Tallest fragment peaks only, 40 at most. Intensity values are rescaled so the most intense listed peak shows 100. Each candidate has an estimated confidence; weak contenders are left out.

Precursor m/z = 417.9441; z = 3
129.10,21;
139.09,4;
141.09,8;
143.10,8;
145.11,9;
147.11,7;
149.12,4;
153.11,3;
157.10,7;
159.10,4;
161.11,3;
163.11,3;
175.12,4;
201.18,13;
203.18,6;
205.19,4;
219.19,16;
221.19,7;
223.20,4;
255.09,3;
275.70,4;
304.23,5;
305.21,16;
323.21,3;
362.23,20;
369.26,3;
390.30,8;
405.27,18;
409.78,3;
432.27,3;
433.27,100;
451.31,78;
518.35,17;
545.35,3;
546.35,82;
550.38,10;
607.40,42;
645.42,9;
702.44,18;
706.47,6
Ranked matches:
- [iTRAQ8plex]-GAIVGVK[iTRAQ8plex] | high
Modified residues: an iTRAQ 8-plex tag on the N-terminus and an iTRAQ 8-plex tag on K7; Monoisotopic mass: 1250.8172 Da; Error: -5.4 ppm; Intensity explained: 76%; Cleavages seen: 6 of 6; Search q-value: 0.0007; Order not shown by the fragments: none
What each peak is: 129.10 is VG-CO internal | 157.10 is VG internal | 275.70 is y2++ | 305.21 is intact tag | 362.23 is b1+ | 405.27 is a2+ | 433.27 is b2+ | 451.31 is y1+ | 518.35 is a3+ | 546.35 is b3+ | 550.38 is y2+ | 607.40 is y3+ | 645.42 is b4+ | 702.44 is b5+ | 706.47 is y4+

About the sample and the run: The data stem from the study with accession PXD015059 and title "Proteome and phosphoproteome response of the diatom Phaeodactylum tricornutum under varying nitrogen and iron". Origin (species): Phaeodactylum tricornutum. Proteolytic enzyme: trypsin. The instrument in this experiment was LTQ Orbitrap Velos.